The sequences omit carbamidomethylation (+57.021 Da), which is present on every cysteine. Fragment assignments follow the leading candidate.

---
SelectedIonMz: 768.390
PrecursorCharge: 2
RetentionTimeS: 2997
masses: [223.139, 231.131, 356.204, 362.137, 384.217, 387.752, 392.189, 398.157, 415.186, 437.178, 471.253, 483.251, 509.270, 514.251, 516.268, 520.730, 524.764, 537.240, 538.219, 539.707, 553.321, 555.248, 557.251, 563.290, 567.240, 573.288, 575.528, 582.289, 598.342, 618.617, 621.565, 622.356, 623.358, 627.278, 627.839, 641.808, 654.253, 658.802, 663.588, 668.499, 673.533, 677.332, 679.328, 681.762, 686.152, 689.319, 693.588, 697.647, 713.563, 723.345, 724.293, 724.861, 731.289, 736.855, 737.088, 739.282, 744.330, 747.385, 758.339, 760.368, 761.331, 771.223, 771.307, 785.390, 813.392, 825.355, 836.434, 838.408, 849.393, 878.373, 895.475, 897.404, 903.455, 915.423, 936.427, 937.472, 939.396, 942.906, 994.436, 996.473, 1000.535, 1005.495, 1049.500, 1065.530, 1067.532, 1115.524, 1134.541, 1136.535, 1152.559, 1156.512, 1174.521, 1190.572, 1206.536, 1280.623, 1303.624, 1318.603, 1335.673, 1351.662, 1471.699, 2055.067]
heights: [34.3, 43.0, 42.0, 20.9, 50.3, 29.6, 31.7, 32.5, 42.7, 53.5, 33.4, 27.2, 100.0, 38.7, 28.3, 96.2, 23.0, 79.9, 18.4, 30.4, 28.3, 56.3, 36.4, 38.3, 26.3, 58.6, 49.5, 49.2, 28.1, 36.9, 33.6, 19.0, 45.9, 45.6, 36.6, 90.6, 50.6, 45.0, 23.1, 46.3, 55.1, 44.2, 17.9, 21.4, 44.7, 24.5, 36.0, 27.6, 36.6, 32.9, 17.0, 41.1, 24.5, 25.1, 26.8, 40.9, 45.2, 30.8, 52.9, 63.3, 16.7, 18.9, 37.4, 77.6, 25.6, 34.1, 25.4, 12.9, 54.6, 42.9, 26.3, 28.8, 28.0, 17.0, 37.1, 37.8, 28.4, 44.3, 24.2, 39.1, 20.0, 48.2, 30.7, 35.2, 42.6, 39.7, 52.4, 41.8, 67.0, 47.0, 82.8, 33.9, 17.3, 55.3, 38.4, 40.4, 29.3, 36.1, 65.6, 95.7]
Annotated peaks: 509.270: y4 | 622.356: y5 | 937.472: y7 | 1065.530: y8 | 1152.559: y9 | 1280.623: y10 | 1351.662: y11 | 384.217: b4 | 471.253: b5 | 785.390: b7 | 1190.572: b10 | 524.764: y8-17(2+) | 1134.541: y9-18 | 582.289: b6-17 | 897.404: b8-17
Rank 1: AIAQSQWEIYAQK 99%
Calculated mass: 1534.7780 Da | Matched intensity: 18% | Precursor neutral mass: 1534.765 Da | Residues whose order the peaks leave open: A1-I2, A11-K13

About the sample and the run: The proteins were cleaved with trypsin. Instrument for these spectra: timsTOF Pro.